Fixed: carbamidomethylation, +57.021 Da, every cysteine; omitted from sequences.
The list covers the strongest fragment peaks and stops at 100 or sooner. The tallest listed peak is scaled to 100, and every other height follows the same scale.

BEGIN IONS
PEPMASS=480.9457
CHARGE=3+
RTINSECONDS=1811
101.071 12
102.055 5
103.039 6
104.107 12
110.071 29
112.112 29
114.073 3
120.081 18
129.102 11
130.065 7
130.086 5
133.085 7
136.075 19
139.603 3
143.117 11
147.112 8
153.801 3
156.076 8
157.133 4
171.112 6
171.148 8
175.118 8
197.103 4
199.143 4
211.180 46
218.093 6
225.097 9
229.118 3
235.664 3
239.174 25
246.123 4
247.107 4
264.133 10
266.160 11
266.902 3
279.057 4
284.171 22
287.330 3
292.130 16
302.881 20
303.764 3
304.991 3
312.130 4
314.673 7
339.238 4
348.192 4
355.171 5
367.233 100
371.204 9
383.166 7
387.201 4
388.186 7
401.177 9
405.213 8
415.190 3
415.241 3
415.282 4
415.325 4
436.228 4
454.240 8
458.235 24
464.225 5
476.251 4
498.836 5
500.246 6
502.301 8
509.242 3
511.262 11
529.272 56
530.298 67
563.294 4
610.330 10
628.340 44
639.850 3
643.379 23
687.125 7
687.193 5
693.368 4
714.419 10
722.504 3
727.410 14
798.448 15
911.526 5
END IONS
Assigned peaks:
immonium Q: 101.07
immonium H: 110.07
y1-18: 129.10
y1-17: 130.09
immonium Y: 136.08
AV-28 internal: 143.12
y1: 147.11
AV internal: 171.11
VV-28 internal: 171.15
SH-28 internal: 197.10
VV internal: 199.14
a2: 211.18
SH internal: 225.10
b2: 239.17
QY-28 internal: 264.13
y2-18: 266.16
y2: 284.17
QY internal: 292.13
SSH internal: 312.13
y6^2: 314.67
a3: 339.24
YLA internal: 348.19
b3: 367.23
y3: 371.20
ASSH internal: 383.17
IQY internal: 405.21
y4: 458.24
QYLA internal: 476.25
a4: 502.30
y5-18: 511.26
y5: 529.27
b4: 530.30
y6-18: 610.33
y6: 628.34
b5: 643.38
b6: 714.42
y7: 727.41
y8: 798.45
y9: 911.53
Peptide: (+26)-VIQYLAVVASSHK (strong, 90%)
PTMs: an acetaldehyde adduct on the N-terminus; Precursor error: +1.1 ppm; Backbone bonds with an ion: 11 of 12; Protein's organism: Mus musculus; Observed mass: 1439.815 Da; Order not fixed by the main ion series: V1-I2

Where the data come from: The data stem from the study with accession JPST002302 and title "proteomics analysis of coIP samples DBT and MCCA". Sample origin: Mus musculus. Sample details: genotype: wild type; treatment: anti-MCCA antibody pull-down. Proteins were cut into peptides with trypsin. Spectra from Q Exactive, fragmentation method HCD.